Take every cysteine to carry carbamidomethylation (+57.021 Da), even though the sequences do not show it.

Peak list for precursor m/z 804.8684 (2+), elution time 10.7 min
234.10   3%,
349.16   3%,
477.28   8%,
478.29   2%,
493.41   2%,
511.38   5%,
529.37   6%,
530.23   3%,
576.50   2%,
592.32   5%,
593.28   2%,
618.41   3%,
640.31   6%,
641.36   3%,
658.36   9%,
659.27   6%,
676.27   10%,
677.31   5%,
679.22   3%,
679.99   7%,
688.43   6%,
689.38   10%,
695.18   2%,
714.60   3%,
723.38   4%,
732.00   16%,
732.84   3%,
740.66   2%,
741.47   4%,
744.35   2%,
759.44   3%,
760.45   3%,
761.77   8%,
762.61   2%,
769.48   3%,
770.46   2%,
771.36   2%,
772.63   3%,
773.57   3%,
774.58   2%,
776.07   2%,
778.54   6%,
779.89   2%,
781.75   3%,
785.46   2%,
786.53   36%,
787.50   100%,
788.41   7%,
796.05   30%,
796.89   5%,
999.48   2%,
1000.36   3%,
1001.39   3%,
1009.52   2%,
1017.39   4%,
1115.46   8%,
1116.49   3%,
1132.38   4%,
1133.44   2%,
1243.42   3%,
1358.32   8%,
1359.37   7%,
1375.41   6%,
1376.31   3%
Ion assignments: y(2) = 234.10, y(3) = 349.16, y(4) = 477.28, y(4) 13C = 478.29, y(5) = 592.32, y(5) 13C = 593.28, y(6)-H2O = 689.38, b(13)²⁺ or y(13)-H2O²⁺ = 732.00, precursor-H2O²⁺ = 796.05, b(9)-H2O = 999.48, b(9)-NH3 = 1000.36, b(9) = 1017.39, b(10)-NH3 = 1115.46, b(10)-NH3 13C = 1116.49, b(10) = 1132.38, b(10) 13C = 1133.44, b(11)-NH3 = 1243.42, b(12) = 1375.41, b(12) 13C = 1376.31
Candidate: QMSSPQSRDDKDSK
Certainty: confident
Monoisotopic mass: 1607.7209 Da; Cleavages seen: 4 of 13; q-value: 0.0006; Protein: Phosducin (Pdc, P20942); Protein positions: 52-65; Species: Rattus norvegicus; Observed mass: 1607.722 Da

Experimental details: Biological source: Rattus norvegicus. Recorded for this sample: strain: Brown Norway; material: retina. The protease used was trypsin. What were the spectra measured on? LTQ Orbitrap Velos. Fragment masses are of low resolution, good to about 0.5 m/z.